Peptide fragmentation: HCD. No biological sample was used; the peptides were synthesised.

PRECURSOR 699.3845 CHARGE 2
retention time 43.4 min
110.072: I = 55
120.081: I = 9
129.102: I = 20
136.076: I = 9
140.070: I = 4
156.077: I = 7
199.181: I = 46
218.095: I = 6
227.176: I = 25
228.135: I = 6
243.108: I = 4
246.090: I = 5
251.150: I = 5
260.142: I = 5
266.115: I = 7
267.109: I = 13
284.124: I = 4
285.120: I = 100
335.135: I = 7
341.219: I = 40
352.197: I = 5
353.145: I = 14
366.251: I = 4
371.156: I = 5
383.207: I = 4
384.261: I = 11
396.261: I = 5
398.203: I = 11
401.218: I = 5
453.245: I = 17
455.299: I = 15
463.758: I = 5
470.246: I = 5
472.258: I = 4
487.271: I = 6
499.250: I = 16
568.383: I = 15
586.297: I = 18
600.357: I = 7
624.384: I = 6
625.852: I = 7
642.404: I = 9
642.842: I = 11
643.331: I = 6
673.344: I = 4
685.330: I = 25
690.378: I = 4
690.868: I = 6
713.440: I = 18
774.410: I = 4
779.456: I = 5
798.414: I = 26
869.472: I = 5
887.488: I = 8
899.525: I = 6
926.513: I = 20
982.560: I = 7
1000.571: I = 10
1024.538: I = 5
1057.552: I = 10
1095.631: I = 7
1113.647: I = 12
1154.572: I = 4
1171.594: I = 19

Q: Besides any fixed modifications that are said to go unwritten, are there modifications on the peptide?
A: No, there is none to report.

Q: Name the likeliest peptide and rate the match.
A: {"LLNMKLWTIHE": "99%"}

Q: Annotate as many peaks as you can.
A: 285.120 y2 | 398.203 y3 | 499.250 y4 | 685.330 y5 | 798.414 y6 | 926.513 y7 | 463.758 y7 2+ | 1057.552 y8 | 1171.594 y9 | 586.297 y9 2+ | 642.842 y10 2+ | 227.176 b2 | 341.219 b3 | 472.258 b4 | 600.357 b5 | 713.440 b6 | 899.525 b7 | 1000.571 b8 | 1113.647 b9 | 625.852 b10 2+ | 267.109 y2-H2O | 1154.572 y9-NH3 | 982.560 b8-H2O | 1095.631 b9-H2O | 199.181 a2 | 690.378 precursor-H2O 2+ | 690.868 precursor-NH3 2+ | 218.095 internal-NM-CO | 228.135 internal-LN | 246.090 internal-NM | 251.150 internal-IH | 260.142 internal-MK | 352.197 internal-TIH | 383.207 internal-LWT-H2O | 401.218 internal-LWT | 487.271 internal-LNMK | 110.072 immonium H